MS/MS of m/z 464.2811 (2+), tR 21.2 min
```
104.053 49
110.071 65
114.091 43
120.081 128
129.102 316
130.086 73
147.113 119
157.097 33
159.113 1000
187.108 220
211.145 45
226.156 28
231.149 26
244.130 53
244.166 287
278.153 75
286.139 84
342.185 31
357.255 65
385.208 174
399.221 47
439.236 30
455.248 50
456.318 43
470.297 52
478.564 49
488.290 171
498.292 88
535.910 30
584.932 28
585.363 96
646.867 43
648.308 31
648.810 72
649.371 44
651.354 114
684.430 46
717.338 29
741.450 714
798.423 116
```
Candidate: SVGVEVLPK
Confidence: confident
Modifications: none; Intensity explained: 69%; Bonds covered: 6 of 8; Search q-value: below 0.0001; Source protein: Adenosylhomocysteinase (ahcY, B2UR10); Location: 419-427; Organism: Akkermansia muciniphila; Measured neutral mass: 926.548 Da; Order not shown by the fragments: S1-V2, V6-L7
Peak assignments: y1-H2O (129.102), y1-NH3 (130.086), y1 (147.113), internal VG (157.097), a2 (159.113), b2 (187.108), internal LP (211.145), y2-H2O (226.156), b3 (244.130), y2 (244.166), internal GVE (286.139), internal VGVE (385.208), y4 (456.318), y5 (585.363), y6 (684.430), y7 (741.450)
Looks chimeric with: KFYPLMK (2+), giving y2 (278.153), b3 (439.236), y4 (488.290), b5 (649.371), y5 (651.354), y6 (798.423)

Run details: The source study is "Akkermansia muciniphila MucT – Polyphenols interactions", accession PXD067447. The biological material was derived from Akkermansia muciniphila ATCC BAA-835. Experimental condition: strain: MucT (ATCC BAA-835); material: cells; medium: basal medium; treatment: vehicle control; time: 12 h. The digestion used trypsin. The peptide ions were fragmented by HCD; the mass spectrometer was Orbitrap Exploris 480.